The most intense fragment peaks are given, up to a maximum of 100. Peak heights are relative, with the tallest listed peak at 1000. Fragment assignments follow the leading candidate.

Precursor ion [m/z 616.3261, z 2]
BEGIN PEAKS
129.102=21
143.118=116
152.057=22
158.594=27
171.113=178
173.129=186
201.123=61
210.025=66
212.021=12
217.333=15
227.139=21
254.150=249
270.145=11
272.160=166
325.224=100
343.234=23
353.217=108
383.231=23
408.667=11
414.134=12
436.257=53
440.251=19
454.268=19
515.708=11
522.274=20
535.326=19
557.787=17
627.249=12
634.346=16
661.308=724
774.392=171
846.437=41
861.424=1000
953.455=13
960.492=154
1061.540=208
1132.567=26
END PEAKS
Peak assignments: 661.308 (y6), 774.392 (y7 +L), 861.424 (y8 +S), 960.492 (y9 +V), 1061.540 (y10 +T), 1132.567 (y11 +A), 171.113 (b2 +VA), 272.160 (b3 +T), 557.787 (y11-H2O^2), 254.150 (b3-H2O), 353.217 (b4-H2O), 440.251 (b5-H2O), 143.118 (a2), 173.129 (internal-TV-CO), 201.123 (internal-TV)
Likeliest peptide: VATVSLPRSC(+57.02)AA, probability 0.99
Elemental formula: C51H90N16O17S; Monoisotopic mass: 1230.6391 Da; Protein's organism: Sus scrofa; Observed mass: 1230.638 Da; Specificity: one end was not made by the enzyme; Order not shown by the fragments: P7-A12

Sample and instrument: Sample origin: Escherichia coli. Recorded for this sample: strain: chi1488 (minicell-producing); material: minicells (cell poles); extract: anti-GFP pull-down of MS2-GFP-bound RNA, on-bead tryptic digest. Peptides were generated by digestion with trypsin. Measurements were performed with Q Exactive Plus as the instrument. Note that fragments of known charge are reported as if singly charged.